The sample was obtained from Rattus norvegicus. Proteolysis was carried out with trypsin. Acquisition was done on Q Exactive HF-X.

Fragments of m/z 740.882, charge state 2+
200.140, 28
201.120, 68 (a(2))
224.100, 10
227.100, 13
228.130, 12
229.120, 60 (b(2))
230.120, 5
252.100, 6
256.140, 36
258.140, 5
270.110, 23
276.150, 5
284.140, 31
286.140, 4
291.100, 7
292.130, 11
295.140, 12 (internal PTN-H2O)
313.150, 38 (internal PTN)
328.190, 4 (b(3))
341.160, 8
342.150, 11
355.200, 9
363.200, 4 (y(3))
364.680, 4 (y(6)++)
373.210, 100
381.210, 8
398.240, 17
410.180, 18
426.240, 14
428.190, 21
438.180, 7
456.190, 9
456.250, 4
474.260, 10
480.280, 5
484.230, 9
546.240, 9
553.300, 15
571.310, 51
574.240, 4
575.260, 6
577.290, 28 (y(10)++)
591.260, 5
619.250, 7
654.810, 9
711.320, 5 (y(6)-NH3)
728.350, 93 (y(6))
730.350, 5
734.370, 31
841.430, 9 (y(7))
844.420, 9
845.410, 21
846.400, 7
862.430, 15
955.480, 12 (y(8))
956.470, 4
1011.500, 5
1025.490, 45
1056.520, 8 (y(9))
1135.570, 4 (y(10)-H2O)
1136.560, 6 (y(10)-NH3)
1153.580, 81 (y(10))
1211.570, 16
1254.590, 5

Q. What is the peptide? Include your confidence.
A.
  DIVPTNIPHMTSR, 0.99